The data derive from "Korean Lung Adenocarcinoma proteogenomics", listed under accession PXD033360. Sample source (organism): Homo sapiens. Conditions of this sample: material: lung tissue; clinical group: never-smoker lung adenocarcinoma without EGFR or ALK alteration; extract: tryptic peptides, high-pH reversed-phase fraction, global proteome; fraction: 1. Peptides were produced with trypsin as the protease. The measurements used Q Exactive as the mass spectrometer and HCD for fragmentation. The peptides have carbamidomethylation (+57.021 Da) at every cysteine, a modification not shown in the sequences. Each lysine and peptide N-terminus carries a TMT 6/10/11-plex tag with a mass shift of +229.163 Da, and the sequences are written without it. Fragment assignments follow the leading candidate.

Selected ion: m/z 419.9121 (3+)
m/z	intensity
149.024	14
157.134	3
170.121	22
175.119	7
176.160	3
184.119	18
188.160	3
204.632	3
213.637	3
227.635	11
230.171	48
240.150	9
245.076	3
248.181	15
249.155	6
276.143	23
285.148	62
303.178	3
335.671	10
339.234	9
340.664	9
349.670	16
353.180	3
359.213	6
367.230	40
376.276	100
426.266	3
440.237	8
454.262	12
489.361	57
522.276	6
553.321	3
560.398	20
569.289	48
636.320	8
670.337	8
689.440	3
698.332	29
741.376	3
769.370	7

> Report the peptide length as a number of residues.
7 residues long.

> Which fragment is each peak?
184.119: b1++, 227.635: b2++, 230.171: whole tag, 245.076: int(DE), 276.143: b3-H2O++, 285.148: b3++, 339.234: a1, 340.664: b4-H2O++, 349.670: b4++, 367.230: b1, 376.276: y1, 426.266: a2, 454.262: b2, 489.361: y2, 560.398: y3, 569.289: b3, 670.337: a4, 689.440: y4, 698.332: b4, 741.376: a5, 769.370: b5

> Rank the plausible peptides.
HSDEALK, probability 99%

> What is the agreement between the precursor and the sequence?
The deviation from the calculated m/z of 419.9116 is +1.1 ppm.